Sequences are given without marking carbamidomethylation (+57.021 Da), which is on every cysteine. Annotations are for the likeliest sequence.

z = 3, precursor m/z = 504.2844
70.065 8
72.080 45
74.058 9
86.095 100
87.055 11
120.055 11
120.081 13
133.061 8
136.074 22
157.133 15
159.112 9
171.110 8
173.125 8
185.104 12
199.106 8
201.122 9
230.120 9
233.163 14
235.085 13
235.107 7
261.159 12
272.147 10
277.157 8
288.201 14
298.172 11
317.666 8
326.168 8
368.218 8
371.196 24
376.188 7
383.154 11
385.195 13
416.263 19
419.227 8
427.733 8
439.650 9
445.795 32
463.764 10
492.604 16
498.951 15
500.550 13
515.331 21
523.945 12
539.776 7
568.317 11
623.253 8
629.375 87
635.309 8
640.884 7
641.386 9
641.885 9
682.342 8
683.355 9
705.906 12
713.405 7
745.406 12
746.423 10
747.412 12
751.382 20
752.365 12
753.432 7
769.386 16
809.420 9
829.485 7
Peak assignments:
* 288.201 = y2 +LR
* 416.263 = y3 +Q
* 515.331 = y4 +V
* 629.375 = y5 +N
* 829.485 = y7 +SL
* 199.106 = b2 +TP
* 298.172 = b3 +V
* 568.317 = b7
* 682.342 = b8 +N
* 769.386 = b9 +S
* 463.764 = y8-NH3++
* 751.382 = b9-H2O
* 752.365 = b9-NH3
* 171.110 = a2
* 201.122 = internal-SL
* 70.065 = imm(P)
* 72.080 = imm(V)
* 86.095 = imm(L/I)
* 87.055 = imm(N)
Ranking: {"TPVGGGVNSLNVQLR": "very strong, 99%"}
PTMs: none
Chemical formula: C64H111N21O21
Calculated mass: 1509.8263 Da
Share of listed intensity explained: 46%
From protein: Isocitrate dehydrogenase [NAD] regulatory subunit 1 (L484_006591, W9S8T8)
Location: 101-115
Neutral mass: 1509.831 Da
Order not fixed by the main ion series: T1-P2, G4-V7, L14-R15

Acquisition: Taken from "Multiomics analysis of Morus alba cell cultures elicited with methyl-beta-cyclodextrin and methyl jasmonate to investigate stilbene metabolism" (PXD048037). Organism: Morus alba. Experimental condition: material: suspension culture cells; extract: total protein, phenol extraction, tryptic digest; treatment: control (unelicited); time: 72 h. The proteins were cleaved with trypsin. The peptide ions were fragmented by CID; the mass spectrometer was 6550 iFunnel Q-TOF LC/MS.